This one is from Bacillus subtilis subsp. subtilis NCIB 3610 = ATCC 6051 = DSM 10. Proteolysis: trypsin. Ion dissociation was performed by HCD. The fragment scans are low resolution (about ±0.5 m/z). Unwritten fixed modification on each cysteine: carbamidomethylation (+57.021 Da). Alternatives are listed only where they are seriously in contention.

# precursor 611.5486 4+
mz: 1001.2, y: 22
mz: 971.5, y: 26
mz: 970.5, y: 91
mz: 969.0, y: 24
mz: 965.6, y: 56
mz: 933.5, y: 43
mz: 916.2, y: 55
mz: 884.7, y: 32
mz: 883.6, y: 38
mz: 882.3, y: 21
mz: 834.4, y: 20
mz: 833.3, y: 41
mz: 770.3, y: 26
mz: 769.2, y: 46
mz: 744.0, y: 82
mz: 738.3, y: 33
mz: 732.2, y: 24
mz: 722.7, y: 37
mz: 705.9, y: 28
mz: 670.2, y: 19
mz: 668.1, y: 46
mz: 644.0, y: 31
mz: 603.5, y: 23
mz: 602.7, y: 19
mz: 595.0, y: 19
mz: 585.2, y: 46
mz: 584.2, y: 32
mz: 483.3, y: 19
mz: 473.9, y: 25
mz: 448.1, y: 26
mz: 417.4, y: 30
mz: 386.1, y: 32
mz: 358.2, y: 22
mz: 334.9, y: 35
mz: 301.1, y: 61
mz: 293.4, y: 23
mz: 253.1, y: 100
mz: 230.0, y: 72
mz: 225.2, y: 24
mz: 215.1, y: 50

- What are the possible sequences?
  TINDAVADRPDDLTITM[+15.9949]HICR, probability 99%

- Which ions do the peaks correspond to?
  215.1 b2+
293.4 y4++
301.1 a3+
334.9 y2+
448.1 y3+
473.9 y7++
585.2 y4+
644.0 y16+++
705.9 y18+++
732.2 y5+
744.0 y12++ or y19+++
833.3 y6+
834.4 y6+ iso1

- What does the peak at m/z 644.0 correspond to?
  The signal at m/z 644.0 corresponds to y16+++, namely the last 16 residues (VADRPDDLTITMHICR), charge 3+.

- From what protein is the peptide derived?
  Uncharacterized protein YxjH (yxjH, P42319), residues 231 to 251.

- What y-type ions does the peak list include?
  y2, y3, y4, y5, y6, y7, y16 and y18.

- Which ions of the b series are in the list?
  b2.